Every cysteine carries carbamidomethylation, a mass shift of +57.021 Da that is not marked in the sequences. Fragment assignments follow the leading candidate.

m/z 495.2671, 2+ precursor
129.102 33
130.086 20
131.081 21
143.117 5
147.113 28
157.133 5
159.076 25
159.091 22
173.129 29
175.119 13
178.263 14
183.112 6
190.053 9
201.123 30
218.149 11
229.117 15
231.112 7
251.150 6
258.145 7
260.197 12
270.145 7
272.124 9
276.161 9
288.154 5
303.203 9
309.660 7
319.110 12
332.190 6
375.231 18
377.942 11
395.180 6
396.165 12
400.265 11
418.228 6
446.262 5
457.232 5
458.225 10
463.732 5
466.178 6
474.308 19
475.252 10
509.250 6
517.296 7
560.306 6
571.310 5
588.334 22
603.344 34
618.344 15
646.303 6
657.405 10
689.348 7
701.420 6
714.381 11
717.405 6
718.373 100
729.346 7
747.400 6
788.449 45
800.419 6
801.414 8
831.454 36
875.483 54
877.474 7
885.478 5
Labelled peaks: 129.102 y1-H2O | 130.086 y1-NH3 | 147.113 y1 | 258.145 y2-H2O | 276.161 y2 | 375.231 y3 | 618.344 y5 | 714.381 b7 | 717.405 y6 | 788.449 y7 | 875.483 y8
Proposed peptide: NSAVKDVEK [near certain]
Mods: none
Chemical formula: C41H72N12O16
Mass error: +0.7 ppm
Intensity explained: 27%
Bond coverage: 7 of 8
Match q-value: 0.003
From protein: Structural maintenance of chromosomes protein 4 (Smc4, Q8CG47)
Residues: 364-372
Stretches of unproven order: K5-D6
Likely also present: ISSLLQEAK/2 at m/z 494.79, with 201.123 b2 | 218.149 y2 | 288.154 b3 | 475.252 y4 | 588.334 y5 | 701.420 y6

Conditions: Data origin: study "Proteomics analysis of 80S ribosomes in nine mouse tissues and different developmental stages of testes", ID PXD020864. Derived from Mus musculus. Sample details: material: liver; time: adult; extract: 80S ribosome (monosome) proteins. Proteolysis: trypsin. Fragment spectra were generated by HCD and measured on Orbitrap Fusion Lumos.